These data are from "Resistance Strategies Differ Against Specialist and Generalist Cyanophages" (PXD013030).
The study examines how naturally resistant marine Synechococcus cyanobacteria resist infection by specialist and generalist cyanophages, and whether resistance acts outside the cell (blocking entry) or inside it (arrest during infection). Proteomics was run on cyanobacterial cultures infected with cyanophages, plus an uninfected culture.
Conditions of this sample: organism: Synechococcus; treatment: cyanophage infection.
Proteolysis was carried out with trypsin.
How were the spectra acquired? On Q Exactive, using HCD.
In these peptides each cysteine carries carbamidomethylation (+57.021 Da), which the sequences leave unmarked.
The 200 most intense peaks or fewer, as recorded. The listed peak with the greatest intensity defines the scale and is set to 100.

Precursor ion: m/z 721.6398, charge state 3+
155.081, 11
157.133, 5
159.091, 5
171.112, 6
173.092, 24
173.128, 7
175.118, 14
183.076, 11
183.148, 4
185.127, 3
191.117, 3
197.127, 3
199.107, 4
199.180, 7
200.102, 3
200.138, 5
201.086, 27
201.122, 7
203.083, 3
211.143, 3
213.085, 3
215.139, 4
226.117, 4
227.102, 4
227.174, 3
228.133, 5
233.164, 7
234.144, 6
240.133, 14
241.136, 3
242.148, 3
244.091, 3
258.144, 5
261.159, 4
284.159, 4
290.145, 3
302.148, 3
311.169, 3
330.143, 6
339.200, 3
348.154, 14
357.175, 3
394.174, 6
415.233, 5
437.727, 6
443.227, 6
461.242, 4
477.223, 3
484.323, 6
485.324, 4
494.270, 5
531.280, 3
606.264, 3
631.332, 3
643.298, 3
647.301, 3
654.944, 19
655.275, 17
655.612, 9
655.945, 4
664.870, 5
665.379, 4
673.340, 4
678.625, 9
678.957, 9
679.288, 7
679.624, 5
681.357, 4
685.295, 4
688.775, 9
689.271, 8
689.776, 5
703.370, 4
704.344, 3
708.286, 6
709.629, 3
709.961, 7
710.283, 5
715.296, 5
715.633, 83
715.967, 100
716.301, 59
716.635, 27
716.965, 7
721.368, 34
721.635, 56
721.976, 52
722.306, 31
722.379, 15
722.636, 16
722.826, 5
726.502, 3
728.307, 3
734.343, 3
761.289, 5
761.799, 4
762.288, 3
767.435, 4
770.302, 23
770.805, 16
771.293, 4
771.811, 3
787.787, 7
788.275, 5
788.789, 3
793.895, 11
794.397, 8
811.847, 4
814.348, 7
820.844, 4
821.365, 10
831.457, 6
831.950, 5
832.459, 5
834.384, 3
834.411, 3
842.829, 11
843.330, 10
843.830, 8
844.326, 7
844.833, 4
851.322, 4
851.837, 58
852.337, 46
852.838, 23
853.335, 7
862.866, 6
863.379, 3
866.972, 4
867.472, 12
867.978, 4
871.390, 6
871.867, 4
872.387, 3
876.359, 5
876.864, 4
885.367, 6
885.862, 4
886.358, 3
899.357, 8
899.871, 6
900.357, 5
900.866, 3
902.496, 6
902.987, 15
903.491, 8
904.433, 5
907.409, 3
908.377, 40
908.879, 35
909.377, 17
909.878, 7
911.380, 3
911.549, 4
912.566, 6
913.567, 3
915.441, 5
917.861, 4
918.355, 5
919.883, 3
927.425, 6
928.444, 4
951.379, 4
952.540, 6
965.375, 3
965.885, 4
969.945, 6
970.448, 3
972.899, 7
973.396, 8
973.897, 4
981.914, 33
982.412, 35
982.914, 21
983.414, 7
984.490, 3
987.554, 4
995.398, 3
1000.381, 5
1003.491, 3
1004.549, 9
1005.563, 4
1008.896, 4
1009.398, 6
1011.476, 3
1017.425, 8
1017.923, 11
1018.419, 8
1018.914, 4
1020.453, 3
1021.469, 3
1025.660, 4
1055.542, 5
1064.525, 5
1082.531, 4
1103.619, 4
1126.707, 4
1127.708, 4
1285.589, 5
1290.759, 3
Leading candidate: EAFLYYPIQYEGQECSK plus a calcium ion in place of two protons (+37.947 Da), site not determined
Est. probability: 0.90
Fragment matches: 234.144: y2; 394.174: y3; 688.775: y11²⁺; 770.302: y12²⁺; 851.837: y13²⁺; 908.377: y14²⁺; 981.914: y15²⁺; 654.944: y15³⁺; 1017.425: y16²⁺; 678.625: y16³⁺; 201.086: b2; 348.154: b3; 461.242: b4; 842.829: y13-H2O²⁺; 899.871: y14-NH3²⁺; 972.899: y15-H2O²⁺; 183.076: b2-H2O; 330.143: b3-H2O; 443.227: b4-H2O; 173.092: a2; 715.633: prec-H2O³⁺; 721.635: prec³⁺; 183.148: int PI-CO; 211.143: int PI; 233.164: int FL-CO; 242.148: int IQ; 261.159: int FL; 339.200: int PIQ; 655.275: y15³⁺ M+1; 655.612: y15³⁺ M+2; 655.945: y15³⁺ M+3; 678.957: y16³⁺ M+1; 679.288: y16³⁺ M+2; 679.624: y16³⁺ M+3; 689.271: y11²⁺ M+1; 689.776: y11²⁺ M+2; 715.967: prec-H2O³⁺ M+1; 716.301: prec-H2O³⁺ M+2; 716.635: prec-H2O³⁺ M+3; 721.976: prec³⁺ M+1; 722.306: prec³⁺ M+2; 722.636: prec³⁺ M+3; 770.805: y12²⁺ M+1; 843.330: y13-H2O²⁺ M+1; 843.830: y13-H2O²⁺ M+2; 844.326: y13-H2O²⁺ M+3; 852.337: y13²⁺ M+1; 852.838: y13²⁺ M+2; 853.335: y13²⁺ M+3; 908.879: y14²⁺ M+1; 909.377: y14²⁺ M+2; 909.878: y14²⁺ M+3; 973.396: y15-H2O²⁺ M+1; 973.897: y15-H2O²⁺ M+2; 982.412: y15²⁺ M+1; 982.914: y15²⁺ M+2; 983.414: y15²⁺ M+3; 1017.923: y16²⁺ M+1; 1018.419: y16²⁺ M+2; 1018.914: y16²⁺ M+3